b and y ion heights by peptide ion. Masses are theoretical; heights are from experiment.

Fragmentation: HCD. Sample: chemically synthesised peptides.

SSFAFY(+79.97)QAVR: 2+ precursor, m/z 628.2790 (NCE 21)
(175.071, 6) "b(2)"
(175.119, 16) "y(1)"
(274.187, 12) "y(2)"
(322.140, 31) "b(3)"
(345.224, 6) "y(3)"
(393.177, 38) "b(4)"
(432.194, 9) "y(6)^2+"
(467.713, 20) "y(7)^2+"
(473.283, 12) "y(4)"
(540.245, 12) "b(5)"
(541.247, 100) "y(8)^2+"
(584.763, 7) "y(9)^2+"
(716.313, 52) "y(5)"
(783.275, 4) "b(6)"
(863.381, 88) "y(6)"
(911.333, 2) "b(7)"
(934.418, 68) "y(7)"
(982.371, 6) "b(8)"
(1081.487, 13) "y(8)"

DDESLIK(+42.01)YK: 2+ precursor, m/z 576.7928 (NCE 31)
(147.113, 14) "y(1)"
(231.061, 79) "b(2)"
(310.176, 44) "y(2)"
(353.729, 1) "y(5)^2+"
(360.104, 25) "b(3)"
(447.136, 14) "b(4)"
(480.282, 98) "y(3)"
(560.220, 6) "b(5)"
(593.366, 100) "y(4)"
(673.304, 1) "b(6)"
(706.450, 54) "y(5)"
(793.482, 95) "y(6)"
(922.524, 35) "y(7)"

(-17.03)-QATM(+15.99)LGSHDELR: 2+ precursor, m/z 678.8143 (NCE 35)
(175.119, 17) "y(1)"
(183.076, 1) "b(2)"
(284.124, 16) "b(3)"
(288.203, 33) "y(2)"
(378.685, 4) "y(6)^2+"
(407.196, 9) "y(7)^2+"
(417.246, 21) "y(3)"
(431.159, 31) "b(4)"
(463.738, 12) "y(8)^2+"
(532.273, 20) "y(4)"
(537.256, 9) "y(9)^2+"
(544.244, 3) "b(5)"
(587.780, 3) "y(10)^2+"
(669.331, 25) "y(5)"
(756.363, 24) "y(6)"
(813.385, 100) "y(7)"
(926.469, 35) "y(8)"
(940.383, 2) "b(9)"
(1069.426, 4) "b(10)"

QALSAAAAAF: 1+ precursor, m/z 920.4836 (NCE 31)
(200.103, 87) "b(2)"
(237.123, 18) "y(2)"
(313.187, 100) "b(3)"
(400.219, 24) "b(4)"
(471.256, 35) "b(5)"
(542.293, 69) "b(6)"
(613.330, 83) "b(7)"
(684.367, 56) "b(8)"
(755.405, 17) "b(9)"

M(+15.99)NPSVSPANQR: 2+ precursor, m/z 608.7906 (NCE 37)
(175.119, 9) "y(1)"
(262.086, 46) "b(2)"
(293.159, 4) "y(5)^2+"
(303.178, 3) "y(2)"
(336.675, 1) "y(6)^2+"
(359.138, 6) "b(3)"
(417.220, 3) "y(3)"
(446.170, 2) "b(4)"
(478.251, 8) "y(9)^2+"
(488.258, 3) "y(4)"
(585.310, 55) "y(5)"
(672.342, 77) "y(6)"
(771.411, 28) "y(7)"
(858.443, 42) "y(8)"
(955.496, 100) "y(9)"
(1069.538, 5) "y(10)"

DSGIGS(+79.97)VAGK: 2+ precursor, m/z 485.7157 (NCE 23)
(147.113, 9) "y(1)"
(203.066, 32) "b(2)"
(204.134, 13) "y(2)"
(260.088, 20) "b(3)"
(275.171, 8) "y(3)"
(356.175, 7) "y(7)^2+"
(373.172, 21) "b(4)"
(374.240, 4) "y(4)"
(384.686, 19) "y(8)^2+"
(428.202, 12) "y(9)^2+"
(430.193, 3) "b(5)"
(541.238, 7) "y(5)"
(598.260, 100) "y(6)"
(711.344, 17) "y(7)"
(768.365, 65) "y(8)"

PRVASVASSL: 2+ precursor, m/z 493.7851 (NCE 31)
(132.102, 42) "y(1)"
(219.134, 81) "y(2)"
(254.161, 9) "b(2)"
(306.166, 7) "y(3)"
(384.722, 8) "b(8)^2+"
(424.267, 10) "b(4)"
(511.299, 32) "b(5)"
(610.367, 76) "b(6)"
(681.404, 100) "b(7)"
(768.436, 49) "b(8)"
(855.468, 31) "b(9)"

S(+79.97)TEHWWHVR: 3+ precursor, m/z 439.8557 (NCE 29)
(175.119, 31) "y(1)"
(206.127, 40) "y(3)^2+"
(274.187, 79) "y(2)"
(299.166, 5) "y(4)^2+"
(392.206, 14) "y(5)^2+"
(411.246, 100) "y(3)"
(460.736, 34) "y(6)^2+"
(525.257, 7) "y(7)^2+"
(575.781, 5) "y(8)^2+"
(597.326, 30) "y(4)"
(783.405, 26) "y(5)"